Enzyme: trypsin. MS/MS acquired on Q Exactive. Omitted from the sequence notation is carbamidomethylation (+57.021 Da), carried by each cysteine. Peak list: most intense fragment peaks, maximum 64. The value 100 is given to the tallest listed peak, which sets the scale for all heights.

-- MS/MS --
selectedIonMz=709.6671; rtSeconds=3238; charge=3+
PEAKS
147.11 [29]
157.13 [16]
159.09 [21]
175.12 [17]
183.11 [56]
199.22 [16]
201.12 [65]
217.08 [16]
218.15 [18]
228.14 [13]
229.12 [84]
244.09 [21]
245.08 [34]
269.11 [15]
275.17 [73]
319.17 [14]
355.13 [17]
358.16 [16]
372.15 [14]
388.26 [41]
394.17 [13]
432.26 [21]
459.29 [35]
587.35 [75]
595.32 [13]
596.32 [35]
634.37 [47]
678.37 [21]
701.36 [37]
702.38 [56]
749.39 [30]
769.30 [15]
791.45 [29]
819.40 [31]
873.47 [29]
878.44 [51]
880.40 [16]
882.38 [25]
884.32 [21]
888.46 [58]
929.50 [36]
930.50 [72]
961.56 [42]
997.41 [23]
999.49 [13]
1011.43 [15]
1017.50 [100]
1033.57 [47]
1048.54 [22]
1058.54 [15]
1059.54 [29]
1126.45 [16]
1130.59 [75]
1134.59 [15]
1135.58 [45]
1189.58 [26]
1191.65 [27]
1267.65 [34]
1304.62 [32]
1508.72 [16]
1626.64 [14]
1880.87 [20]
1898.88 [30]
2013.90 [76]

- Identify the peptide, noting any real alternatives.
  LDEDQQMHIEWDGAAIGAK
Assignment confidence: 99%

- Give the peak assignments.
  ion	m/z
y10	1017.50
b2	229.12
y18	2013.90
y7	587.35
y11	1130.59
y3	275.17
a2	201.12
y9	888.46
y8	702.38
y4	388.26
y5	459.29
internal DE	245.08
y12	1267.65
y15-17(2+)	819.40
y17	1898.88
y1	147.11
b8	997.41
internal DQ	244.09
W immonium	159.09
y17-18	1880.87
y2	218.15
y14-18	1508.72
internal DE-28	217.08
b3	358.16
internal MH	269.11
internal DQQ	372.15
y10-18	999.49
Likely interfering peptide: LNTEGILTLSETK, 2+, precursor 709.89. Ions: b2 228.14, y6 678.37, y7 791.45, y9 961.56, y11 1191.65